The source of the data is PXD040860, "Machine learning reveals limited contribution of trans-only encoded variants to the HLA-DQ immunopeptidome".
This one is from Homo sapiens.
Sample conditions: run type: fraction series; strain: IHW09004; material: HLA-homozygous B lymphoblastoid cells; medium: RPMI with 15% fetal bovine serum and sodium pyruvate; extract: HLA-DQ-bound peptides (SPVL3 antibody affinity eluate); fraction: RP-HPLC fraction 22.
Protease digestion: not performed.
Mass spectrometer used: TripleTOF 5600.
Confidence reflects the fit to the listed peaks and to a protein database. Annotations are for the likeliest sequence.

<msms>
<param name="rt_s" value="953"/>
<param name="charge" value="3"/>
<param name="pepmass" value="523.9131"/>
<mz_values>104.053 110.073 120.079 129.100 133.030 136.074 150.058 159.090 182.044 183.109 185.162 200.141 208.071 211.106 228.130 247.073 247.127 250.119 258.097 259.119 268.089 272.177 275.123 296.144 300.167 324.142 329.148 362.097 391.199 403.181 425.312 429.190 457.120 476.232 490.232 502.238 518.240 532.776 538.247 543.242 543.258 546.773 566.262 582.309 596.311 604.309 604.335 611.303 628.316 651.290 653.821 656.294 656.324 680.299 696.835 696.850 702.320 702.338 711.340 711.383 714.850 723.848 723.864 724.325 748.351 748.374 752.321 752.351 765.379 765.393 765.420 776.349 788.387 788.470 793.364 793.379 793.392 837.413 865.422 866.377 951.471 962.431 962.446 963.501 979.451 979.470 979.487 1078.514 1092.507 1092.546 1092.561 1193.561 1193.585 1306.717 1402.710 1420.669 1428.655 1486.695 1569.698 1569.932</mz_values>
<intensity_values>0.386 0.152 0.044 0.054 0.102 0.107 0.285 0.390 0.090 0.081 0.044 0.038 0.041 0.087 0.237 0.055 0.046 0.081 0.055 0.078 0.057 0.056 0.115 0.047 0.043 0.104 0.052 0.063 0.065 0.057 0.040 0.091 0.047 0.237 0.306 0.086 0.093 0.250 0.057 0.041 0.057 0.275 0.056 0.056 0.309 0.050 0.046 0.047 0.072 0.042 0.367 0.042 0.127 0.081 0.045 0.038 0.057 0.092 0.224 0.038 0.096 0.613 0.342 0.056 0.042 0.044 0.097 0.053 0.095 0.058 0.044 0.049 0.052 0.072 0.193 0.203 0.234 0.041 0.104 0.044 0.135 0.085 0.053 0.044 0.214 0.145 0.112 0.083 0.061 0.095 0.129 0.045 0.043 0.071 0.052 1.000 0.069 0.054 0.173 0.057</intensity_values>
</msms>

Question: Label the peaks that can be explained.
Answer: 150.058 -> y1 | 228.130 -> b2 | 391.199 -> b3 | 656.324 -> b5 | 793.379 -> b6 | 979.451 -> b7 | 490.232 -> b7++ | 1092.546 -> b8 | 546.773 -> b8++ | 596.311 -> b9++ | 653.821 -> b10++ | 1420.669 -> b11 | 247.073 -> y2-NH3 | 362.097 -> y3-NH3 | 211.106 -> b2-NH3 | 502.238 -> b4-NH3 | 776.349 -> b6-NH3 | 962.431 -> b7-NH3 | 702.320 -> b11-NH3++ | 200.141 -> a2 | 765.379 -> a6 | 518.240 -> precursor-NH3+++ | 329.148 -> int(VDN) | 429.190 -> int(YQH) | 104.053 -> M immonium | 110.073 -> H immonium | 136.074 -> Y immonium | 159.090 -> W immonium

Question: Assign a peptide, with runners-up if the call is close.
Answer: LNYQHHWIVDNM [99%]

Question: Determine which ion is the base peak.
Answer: The signal at m/z 1420.669 corresponds to b11, namely the first 11 residues (LNYQHHWIVDN), charge 1+.

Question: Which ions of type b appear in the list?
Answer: b2, b3, b5, b6, b7, b8, b9, b10 and b11.

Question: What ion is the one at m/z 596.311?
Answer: What appears at m/z 596.311 is b9++, namely the first 9 residues (LNYQHHWIV), charge 2+.

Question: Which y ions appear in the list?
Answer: y1.